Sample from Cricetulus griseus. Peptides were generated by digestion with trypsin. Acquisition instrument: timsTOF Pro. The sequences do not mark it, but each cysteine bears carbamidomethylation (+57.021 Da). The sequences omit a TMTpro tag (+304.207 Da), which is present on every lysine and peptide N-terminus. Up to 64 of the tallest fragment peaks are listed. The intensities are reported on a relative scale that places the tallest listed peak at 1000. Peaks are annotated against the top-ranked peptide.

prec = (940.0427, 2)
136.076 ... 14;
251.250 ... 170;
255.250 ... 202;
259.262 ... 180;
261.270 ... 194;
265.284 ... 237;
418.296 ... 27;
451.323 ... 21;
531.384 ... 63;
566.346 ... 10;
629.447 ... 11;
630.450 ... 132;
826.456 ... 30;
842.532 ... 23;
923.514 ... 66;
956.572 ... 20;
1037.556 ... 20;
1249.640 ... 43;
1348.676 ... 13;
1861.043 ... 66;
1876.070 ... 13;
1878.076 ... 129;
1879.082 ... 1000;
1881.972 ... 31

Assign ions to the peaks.
p (1879.08), b(3) (630.45), y(5) (923.51), b(2) (531.38), y(8) (1249.64), y(4) (826.46), b(1) (418.30), b(5) (842.53), y(1) (451.32), y(6) (1037.56), b(6) (956.57), immonium Y (136.08), y(2) (566.35)

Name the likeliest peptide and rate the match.
LIVPDNPPYDK
Probability: 0.99

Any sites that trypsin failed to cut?
No site was missed.